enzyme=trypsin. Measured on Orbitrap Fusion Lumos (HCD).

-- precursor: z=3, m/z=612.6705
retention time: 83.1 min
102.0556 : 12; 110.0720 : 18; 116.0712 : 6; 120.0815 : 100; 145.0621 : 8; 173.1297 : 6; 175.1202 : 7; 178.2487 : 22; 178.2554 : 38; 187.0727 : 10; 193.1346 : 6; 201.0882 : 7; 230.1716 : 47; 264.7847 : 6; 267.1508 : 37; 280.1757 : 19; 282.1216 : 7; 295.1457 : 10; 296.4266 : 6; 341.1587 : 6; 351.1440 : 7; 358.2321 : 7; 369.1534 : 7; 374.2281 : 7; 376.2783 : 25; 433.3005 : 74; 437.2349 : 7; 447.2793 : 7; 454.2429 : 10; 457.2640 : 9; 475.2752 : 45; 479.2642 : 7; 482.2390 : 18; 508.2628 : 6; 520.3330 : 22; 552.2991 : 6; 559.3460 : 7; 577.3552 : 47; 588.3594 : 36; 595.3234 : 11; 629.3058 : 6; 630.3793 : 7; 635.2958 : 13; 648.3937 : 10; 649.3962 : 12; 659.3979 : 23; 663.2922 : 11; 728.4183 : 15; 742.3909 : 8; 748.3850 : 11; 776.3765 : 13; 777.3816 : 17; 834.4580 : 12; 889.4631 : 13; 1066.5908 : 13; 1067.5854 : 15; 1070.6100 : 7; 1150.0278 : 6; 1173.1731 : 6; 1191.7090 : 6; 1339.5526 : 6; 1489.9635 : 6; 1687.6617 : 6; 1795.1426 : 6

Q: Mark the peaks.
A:
- immonium E, 102.0556
- immonium H, 110.0720
- immonium F, 120.0815
- int SG, 145.0621
- int GE, 187.0727
- int EA, 201.0882
- tag ion, 230.1716
- a2, 267.1508
- y4-H2O++, 280.1757
- int GSH, 282.1216
- b2, 295.1457
- int SGSH, 369.1534
- y1, 376.2783
- y2, 433.3005
- y3, 520.3330
- y4-H2O, 559.3460
- y4, 577.3552
- y5-H2O, 630.3793
- a6, 635.2958
- y5, 648.3937
- b6, 663.2922
- a7, 748.3850
- b7, 776.3765
- y7, 834.4580
- b8, 889.4631

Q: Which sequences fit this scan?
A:
#1 FFSGSHLILGEAGSGK(tmt)	0.99

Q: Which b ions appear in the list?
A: b2, b6, b7 and b8.